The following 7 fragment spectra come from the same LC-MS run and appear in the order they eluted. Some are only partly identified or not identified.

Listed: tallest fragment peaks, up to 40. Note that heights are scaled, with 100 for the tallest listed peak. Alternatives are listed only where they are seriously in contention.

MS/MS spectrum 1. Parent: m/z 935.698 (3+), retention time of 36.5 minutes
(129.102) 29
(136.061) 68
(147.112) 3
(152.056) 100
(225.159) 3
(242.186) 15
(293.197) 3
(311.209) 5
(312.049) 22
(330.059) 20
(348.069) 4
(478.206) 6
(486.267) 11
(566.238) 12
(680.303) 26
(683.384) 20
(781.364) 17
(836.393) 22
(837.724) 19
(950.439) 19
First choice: KLS[Phospho]SERPS[Phospho]S[Phospho]DGEGGVENGVTTC[Carbamidomethyl]NGK
Match confidence: possible, 55%
Lower-ranked matches: KLSS[Phospho]ERPS[Phospho]S[Phospho]DGEGGVENGVTTC[Carbamidomethyl]NGK (unlikely, 25%)
Too few site-determining ions to place the modification firmly.
Observed mass: 2804.072 Da
Matched peaks, taking the likeliest candidate: y1-H2O = 129.102 | y6 = 680.303 | y8 = 836.393 | b6-H3PO4 = 683.384 | y9 = 950.439 | b6 = 781.364 | b2 = 242.186 | y4 = 478.206 | b3-H3PO4 = 311.209 | b2-NH3 = 225.159 | y1 = 147.112

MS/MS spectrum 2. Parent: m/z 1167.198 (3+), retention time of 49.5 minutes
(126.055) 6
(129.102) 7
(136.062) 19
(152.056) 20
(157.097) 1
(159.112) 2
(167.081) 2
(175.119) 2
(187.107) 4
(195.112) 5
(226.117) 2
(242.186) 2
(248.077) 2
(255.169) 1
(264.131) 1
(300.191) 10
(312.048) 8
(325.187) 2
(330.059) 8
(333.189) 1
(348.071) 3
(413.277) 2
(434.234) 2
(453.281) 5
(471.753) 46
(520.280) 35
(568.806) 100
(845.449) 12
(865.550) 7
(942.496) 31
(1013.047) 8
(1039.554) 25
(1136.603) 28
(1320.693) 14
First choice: SVLLKPQVPEDDDDS[Phospho]DTDEPSPPPPSGVATSAR picked at isotope +1
Match confidence: possible, 55%
Lower-ranked matches: SVLLKPQVPEDDDDSDT[Phospho]DEPSPPPPSGVATSAR picked at isotope +1 (unlikely, 30%)
Too few site-determining ions to place the modification firmly.
From protein: MLX-interacting protein (Mlxip, Q2VPU4) | Observed mass: 3498.572 Da (M+1 peak)
Matched peaks, taking the likeliest candidate: y12^2 = 568.806 | y10^2 = 471.753 | y11^2 = 520.280 | y10 = 942.496 | y12 = 1136.603 | y11 = 1039.554 | y14 = 1320.693 | y9 = 845.449 | b3 = 300.191 | b8 = 865.550 | GV-CO internal = 129.102 | KPQV internal = 453.281 | PP internal = 195.112 | b2 = 187.107 | y1 = 175.119 | PQV internal = 325.187 | b4 = 413.277 | y4 = 434.234 | PQ internal = 226.117 | LK internal = 242.186 | a2 = 159.112 | y3 = 333.189 | GV internal = 157.097

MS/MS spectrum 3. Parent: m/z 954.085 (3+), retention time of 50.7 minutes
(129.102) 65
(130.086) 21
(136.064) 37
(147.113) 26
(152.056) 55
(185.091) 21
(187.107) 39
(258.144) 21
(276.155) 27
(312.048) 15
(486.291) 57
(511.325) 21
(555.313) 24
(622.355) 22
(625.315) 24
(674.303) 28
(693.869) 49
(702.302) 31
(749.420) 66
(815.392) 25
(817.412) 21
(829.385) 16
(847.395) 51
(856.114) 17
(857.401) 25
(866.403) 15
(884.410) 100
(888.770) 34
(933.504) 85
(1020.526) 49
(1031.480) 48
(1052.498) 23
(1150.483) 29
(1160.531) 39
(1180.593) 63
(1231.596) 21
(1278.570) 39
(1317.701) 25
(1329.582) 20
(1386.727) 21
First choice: DVSDERLS[Phospho]PAKS[Phospho]PSLSPSPPS[Phospho]PIEK
Match confidence: probable, 95%
From protein: Microtubule-associated protein 1B (Map1b, P14873) | Observed mass: 2859.233 Da
Matched peaks: b8-H3PO4 = 884.410 | y9-H3PO4 = 933.504 | y7-H3PO4 = 749.420 | y1-H2O = 129.102 | b11-H3PO4 = 1180.593 | y4 = 486.291 | y7 = 847.395 | y10-H3PO4 = 1020.526 | y9 = 1031.480 | b11 = 1278.570 | a2 = 187.107 | b6 = 702.302 | b10 = 1150.483 | b12-H3PO4^2 = 674.303 | y2 = 276.155 | y1 = 147.113 | b7 = 815.392 | y13-H3PO4 = 1317.701 | y5-H3PO4 = 555.313 | b10-H3PO4 = 1052.498 | y1-NH3 = 130.086 | y11 = 1231.596 | PS internal = 185.091 | y2-H2O = 258.144 | y7-H2O = 829.385 | b16-H3PO4^2 = 866.403

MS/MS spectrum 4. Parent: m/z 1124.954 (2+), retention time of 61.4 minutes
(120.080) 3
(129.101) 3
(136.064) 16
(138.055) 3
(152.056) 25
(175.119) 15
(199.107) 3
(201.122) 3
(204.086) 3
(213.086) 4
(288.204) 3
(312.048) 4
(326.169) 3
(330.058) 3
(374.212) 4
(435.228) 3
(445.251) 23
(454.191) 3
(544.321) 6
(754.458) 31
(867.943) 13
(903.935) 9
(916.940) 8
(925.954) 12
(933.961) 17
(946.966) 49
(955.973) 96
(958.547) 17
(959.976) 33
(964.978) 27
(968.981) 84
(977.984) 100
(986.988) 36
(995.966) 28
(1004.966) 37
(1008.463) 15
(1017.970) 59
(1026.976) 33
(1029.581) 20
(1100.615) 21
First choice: S[Phospho]DS[Phospho]STSRTS[Phospho]AAGFPLVAAQR
Match confidence: unlikely, 10%
Lower-ranked matches: S[Phospho]DSSTS[Phospho]RTS[Phospho]AAGFPLVAAQR (unlikely, 10%); S[Phospho]DSS[Phospho]TSRTS[Phospho]AAGFPLVAAQR (unlikely, 10%); S[Phospho]DSST[Phospho]SRTS[Phospho]AAGFPLVAAQR (unlikely, 5%)
Too few site-determining ions to place the modification firmly.
Observed mass: 2247.893 Da
Matched peaks, taking the likeliest candidate: y7 = 754.458 | y4 = 445.251 | y11 = 1100.615 | y10 = 1029.581 | y9 = 958.547 | y1 = 175.119 | y5 = 544.321 | y3 = 374.212 | Imm-F = 120.080

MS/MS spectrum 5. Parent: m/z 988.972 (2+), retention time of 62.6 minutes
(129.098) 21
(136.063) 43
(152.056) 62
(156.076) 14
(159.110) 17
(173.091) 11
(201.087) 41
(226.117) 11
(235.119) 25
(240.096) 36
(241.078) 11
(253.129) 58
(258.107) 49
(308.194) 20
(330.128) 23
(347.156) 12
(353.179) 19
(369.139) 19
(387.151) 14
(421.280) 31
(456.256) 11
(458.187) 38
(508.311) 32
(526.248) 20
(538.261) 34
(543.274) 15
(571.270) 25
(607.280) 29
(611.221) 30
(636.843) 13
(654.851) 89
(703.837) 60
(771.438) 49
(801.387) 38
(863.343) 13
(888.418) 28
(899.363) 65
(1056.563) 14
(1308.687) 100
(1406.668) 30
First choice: AEEQLPPLLSPPS[Phospho]PSTPH
Match confidence: probable, 95%
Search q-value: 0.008 | Observed mass: 1975.929 Da
Matched peaks: y13-H3PO4 = 1308.687 | y13-H3PO4^2 = 654.851 | y8 = 899.363 | y13^2 = 703.837 | y2 = 253.129 | EQ internal = 258.107 | b2 = 201.087 | b4 = 458.187 | y8-H3PO4 = 801.387 | EQ-H2O internal = 240.096 | y5 = 538.261 | PPLLS internal = 508.311 | LPPL internal = 421.280 | y13 = 1406.668 | y6-H3PO4 = 607.280 | y9-H3PO4 = 888.418 | b5 = 571.270 | y2-H2O = 235.119 | b3 = 330.128 | LPP internal = 308.194 | EEQ-H2O internal = 369.139 | a5 = 543.274 | y1 = 156.076 | EEQ internal = 387.151 | a2 = 173.091

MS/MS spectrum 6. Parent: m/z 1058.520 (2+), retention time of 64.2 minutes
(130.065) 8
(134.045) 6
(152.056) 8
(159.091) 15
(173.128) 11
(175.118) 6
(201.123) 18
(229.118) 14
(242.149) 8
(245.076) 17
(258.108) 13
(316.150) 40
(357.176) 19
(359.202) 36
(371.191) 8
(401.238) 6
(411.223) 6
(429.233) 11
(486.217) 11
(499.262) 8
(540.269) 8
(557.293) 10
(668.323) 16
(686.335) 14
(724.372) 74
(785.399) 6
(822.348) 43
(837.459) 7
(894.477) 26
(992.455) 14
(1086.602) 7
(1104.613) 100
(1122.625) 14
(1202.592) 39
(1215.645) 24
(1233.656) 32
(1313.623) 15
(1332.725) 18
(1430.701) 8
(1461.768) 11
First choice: SLDLQEVEPLGLPQAS[Phospho]PSR
Match confidence: confident, 99%
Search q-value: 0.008 | From protein: Enhancer of mRNA-decapping protein 4 (Edc4, Q3UJB9) | Observed mass: 2115.025 Da
Matched peaks: y11-H3PO4 = 1104.613 | y7-H3PO4 = 724.372 | y7 = 822.348 | b3 = 316.150 | y11 = 1202.592 | y3 = 359.202 | y12-H3PO4 = 1233.656 | y9-H3PO4 = 894.477 | DLQ internal = 357.176 | b2 = 201.123 | y13-H3PO4 = 1332.725 | b6-H2O = 668.323 | y12-H2O = 1313.623 | LD internal = 229.118 | b6 = 686.335 | y9 = 992.455 | QE internal = 258.108 | DLQE internal = 486.217 | y14-H3PO4 = 1461.768 | a2 = 173.128 | b4 = 429.233 | b5 = 557.293 | y5-H3PO4 = 499.262 | LQ internal = 242.149 | LQE internal = 371.191 | b5-NH3 = 540.269 | y13 = 1430.701 | y8-H3PO4 = 837.459 | b7 = 785.399 | a4 = 401.238 | b4-H2O = 411.223 | y1 = 175.118

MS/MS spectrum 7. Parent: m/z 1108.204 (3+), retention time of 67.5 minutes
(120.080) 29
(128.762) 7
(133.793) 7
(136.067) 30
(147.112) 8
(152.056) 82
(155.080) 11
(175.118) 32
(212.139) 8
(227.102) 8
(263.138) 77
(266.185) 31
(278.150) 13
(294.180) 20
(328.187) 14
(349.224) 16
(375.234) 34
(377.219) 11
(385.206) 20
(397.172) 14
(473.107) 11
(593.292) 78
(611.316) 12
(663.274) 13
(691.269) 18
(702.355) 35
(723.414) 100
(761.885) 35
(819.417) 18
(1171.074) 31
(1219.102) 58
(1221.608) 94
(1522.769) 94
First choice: SET[Phospho]PPVPPPPPYLANYPGFPENGTPGPPISR
Match confidence: possible, 60%
Lower-ranked matches: S[Phospho]ETPPVPPPPPYLANYPGFPENGTPGPPISR (unlikely, 30%)
Too few site-determining ions to place the modification firmly.
From protein: Protein PRRC2A (Prrc2a, Q7TSC1) | Observed mass: 3321.590 Da
Matched peaks, taking the likeliest candidate: y7 = 723.414 | y15 = 1522.769 | y12 = 1221.608 | b6-H3PO4 = 593.292 | y15^2 = 761.885 | y3 = 375.234 | y1 = 175.118 | y22^2 = 1171.074 | Imm-F = 120.080 | PPV internal = 294.180 | b6 = 691.269 | b4-H3PO4 = 397.172 | a6 = 663.274 | y12^2 = 611.316 | PG internal = 155.080 | PE internal = 227.102

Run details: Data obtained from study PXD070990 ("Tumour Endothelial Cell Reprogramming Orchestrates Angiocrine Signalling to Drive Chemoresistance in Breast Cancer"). In terms of species, the sample is from Mus musculus. The study asks how doxorubicin-induced reprogramming of tumour endothelial cells alters angiocrine signalling and promotes chemoresistance in the MMTV-PyMT mouse breast cancer model. For phosphoproteomics, MMTV-PyMT tumour-derived cancer cells were primed with conditioned media from tumour endothelial cells treated with vehicle or doxorubicin, then treated with vehicle (PBS) or doxorubicin for 45 minutes or 2 days. Recorded for this sample: strain: MMTV-PyMT tumour-derived cancer cells; material: cultured tumour epithelial cells; time: 2 days; extract: phosphopeptides (TiO2 enrichment). Digest: trypsin. MS used: Q Exactive.